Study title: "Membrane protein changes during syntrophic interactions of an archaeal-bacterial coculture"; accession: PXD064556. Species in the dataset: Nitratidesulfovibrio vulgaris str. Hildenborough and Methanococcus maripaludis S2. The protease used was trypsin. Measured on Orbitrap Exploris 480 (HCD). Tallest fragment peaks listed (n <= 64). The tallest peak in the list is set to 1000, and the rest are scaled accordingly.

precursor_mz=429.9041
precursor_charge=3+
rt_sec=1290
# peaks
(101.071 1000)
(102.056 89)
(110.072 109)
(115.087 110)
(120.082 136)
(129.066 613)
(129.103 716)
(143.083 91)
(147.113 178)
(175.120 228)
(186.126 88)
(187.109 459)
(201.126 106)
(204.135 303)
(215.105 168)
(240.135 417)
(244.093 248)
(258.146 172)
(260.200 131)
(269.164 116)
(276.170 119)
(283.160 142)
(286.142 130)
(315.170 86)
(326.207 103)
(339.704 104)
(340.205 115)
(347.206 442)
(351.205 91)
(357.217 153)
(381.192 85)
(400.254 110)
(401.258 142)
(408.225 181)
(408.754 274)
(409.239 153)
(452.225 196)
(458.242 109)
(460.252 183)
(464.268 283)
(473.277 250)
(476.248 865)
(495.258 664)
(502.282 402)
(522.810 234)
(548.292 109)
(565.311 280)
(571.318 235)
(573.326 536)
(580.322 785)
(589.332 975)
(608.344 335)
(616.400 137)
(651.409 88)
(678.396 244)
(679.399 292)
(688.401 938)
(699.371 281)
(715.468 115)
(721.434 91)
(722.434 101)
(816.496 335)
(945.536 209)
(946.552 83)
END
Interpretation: GADVEKVIEATR (99%)
Molecular formula: C54H94N16O20
Calculated mass: 1286.6830 Da
Error: +5.8 ppm
Explained intensity: 59%
Bond coverage: 10 of 11
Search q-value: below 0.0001
Neutral mass: 1286.690 Da
Stretches of unproven order: G1-A2
Ion assignments:
a2+: 101.07
Imm-E: 102.06
b2+: 129.07
y1+: 175.12
int. DV-CO: 187.11
int. DV: 215.11
int. EK-H2O: 240.14
b3+: 244.09
int. EK: 258.15
y2+: 276.17
int. ADV: 286.14
y3+: 347.21
int. VEK: 357.22
y7++: 408.75
y4-H2O+: 458.24
y8-H2O++: 464.27
y8++: 473.28
y4+: 476.25
y9++: 522.81
b11-H2O++: 548.29
y5-H2O+: 571.32
y10++: 580.32
y5+: 589.33
y6+: 688.40
b7+: 699.37
y7+: 816.50
y8+: 945.54
Probably co-isolated: KDHALLISGFGK (3+, m/z 429.25): y1+ 147.11, y2+ 204.14, y3+ 351.21, b3+ 381.19, y4+ 408.23, b4+ 452.23, y5+ 495.26, b5+ 565.31, y6+ 608.34, b6+ 678.40